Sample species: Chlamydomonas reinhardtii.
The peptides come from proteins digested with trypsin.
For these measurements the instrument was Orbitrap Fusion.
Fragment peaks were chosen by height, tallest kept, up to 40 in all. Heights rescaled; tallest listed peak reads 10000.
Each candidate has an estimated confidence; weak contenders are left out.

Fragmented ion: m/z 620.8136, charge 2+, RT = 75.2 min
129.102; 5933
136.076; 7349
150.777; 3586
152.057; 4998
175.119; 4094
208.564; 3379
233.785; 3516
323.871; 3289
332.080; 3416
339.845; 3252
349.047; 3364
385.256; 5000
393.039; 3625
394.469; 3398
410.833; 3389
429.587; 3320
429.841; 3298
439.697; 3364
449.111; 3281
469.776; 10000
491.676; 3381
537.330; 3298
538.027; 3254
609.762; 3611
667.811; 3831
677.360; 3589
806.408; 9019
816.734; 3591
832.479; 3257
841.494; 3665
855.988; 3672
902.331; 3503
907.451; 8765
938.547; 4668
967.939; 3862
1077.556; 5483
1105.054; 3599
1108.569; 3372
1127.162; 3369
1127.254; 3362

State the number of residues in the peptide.
Its length is 10 residues.

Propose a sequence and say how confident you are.
YGLTEYEPIR (prob. 99%)

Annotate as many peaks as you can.
imm(Y) at 136.076, y1 at 175.119, y3 at 385.256, y5 at 677.360, y6 at 806.408, y7 at 907.451, y9 at 1077.556

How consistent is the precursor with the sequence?
The m/z calculates to 620.8141, so the error is -0.7 ppm.

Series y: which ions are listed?
y1, y3, y5, y6, y7 and y9.